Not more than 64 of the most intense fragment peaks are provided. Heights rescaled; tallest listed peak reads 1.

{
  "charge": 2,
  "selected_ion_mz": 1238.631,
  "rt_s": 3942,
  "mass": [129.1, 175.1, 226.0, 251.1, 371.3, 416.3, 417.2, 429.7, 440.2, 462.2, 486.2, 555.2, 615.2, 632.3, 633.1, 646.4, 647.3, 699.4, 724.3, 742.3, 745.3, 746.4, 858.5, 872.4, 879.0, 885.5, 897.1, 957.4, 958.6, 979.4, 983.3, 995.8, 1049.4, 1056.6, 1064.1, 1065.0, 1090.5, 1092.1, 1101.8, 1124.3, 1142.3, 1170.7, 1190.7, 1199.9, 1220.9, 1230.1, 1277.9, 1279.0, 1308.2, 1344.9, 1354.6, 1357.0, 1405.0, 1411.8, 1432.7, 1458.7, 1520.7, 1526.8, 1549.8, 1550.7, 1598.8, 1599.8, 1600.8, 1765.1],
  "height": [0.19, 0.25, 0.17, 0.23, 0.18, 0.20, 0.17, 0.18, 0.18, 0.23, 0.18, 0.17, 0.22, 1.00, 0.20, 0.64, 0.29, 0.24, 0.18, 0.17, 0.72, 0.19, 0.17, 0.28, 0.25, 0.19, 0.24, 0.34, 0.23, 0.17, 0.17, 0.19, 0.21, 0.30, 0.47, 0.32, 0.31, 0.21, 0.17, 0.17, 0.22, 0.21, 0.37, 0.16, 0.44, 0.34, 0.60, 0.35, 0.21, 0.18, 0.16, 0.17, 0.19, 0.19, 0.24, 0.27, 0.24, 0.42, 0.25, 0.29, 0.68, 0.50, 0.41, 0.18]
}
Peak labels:
- 175.1: y(1)+
- 632.3: y(6)+
- 745.3: y(7)+
- 858.5: y(8)+
- 957.4: y(9)+
- 1056.6: y(10)+
- 1411.8: y(13)+
- 1526.8: y(14)+
- 371.3: b(3)+
- 486.2: b(4)+
- 615.2: b(5)+
- 879.0: y(16)-H2O++
- 633.1: y(6)+ 13C
- 746.4: y(7)+ 13C
- 958.6: y(9)+ 13C
Proposed sequence: LQEDESFTN[Deamidated]KNIVVILPSSGER - very likely, 90% or LQEDESFTNKN[Deamidated]IVVILPSSGER - long shot, 5%
Localization is not certain.
Matched intensity: 27%; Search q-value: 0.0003; Observed mass: 2475.247 Da

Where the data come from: The peptides come from proteins digested with trypsin. Data were collected with HCD fragmentation on Orbitrap Fusion. Expect fragment mass errors of up to 0.5 m/z.